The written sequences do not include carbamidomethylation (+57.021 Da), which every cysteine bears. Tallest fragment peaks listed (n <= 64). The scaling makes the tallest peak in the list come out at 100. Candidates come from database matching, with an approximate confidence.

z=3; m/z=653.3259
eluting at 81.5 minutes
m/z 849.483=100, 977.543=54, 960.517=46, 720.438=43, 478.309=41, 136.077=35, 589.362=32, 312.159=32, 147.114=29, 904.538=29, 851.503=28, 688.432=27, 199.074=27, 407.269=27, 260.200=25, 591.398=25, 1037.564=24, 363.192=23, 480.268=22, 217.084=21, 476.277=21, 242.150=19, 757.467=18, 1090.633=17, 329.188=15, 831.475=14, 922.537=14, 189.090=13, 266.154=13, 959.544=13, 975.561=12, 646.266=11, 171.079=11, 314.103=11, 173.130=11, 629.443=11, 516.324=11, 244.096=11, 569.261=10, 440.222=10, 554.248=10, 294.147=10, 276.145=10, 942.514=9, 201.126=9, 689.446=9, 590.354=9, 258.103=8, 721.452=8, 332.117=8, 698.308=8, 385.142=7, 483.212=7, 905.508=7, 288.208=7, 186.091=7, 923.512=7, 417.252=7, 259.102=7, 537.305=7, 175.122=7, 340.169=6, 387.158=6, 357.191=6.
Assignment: GQK[Carbamyl]CEFQDAYVLLSEK
Match confidence: probable
Mods: carbamylation on K3
Elemental formula: C85H132N22O29S
Bond coverage: 11 of 15
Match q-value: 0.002
Protein's organism: Homo sapiens
Marked peaks: imm Y = 136.077, y5 = 589.362, y1 = 147.114, y7 = 851.503, y6 = 688.432, y9 = 1037.564, y3 = 363.192, y4 = 476.277, y8 = 922.537, b5 = 646.266, y8-17 = 905.508, b2 = 186.091, b3-17 = 340.169, b3 = 357.191

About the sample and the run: The sample was prepared from Homo sapiens. Sample conditions: strain: HK-2; material: cells; treatment: sodium oxalate. Proteins were subjected to digestion with trypsin. Which instrument and fragmentation? Q Exactive and HCD.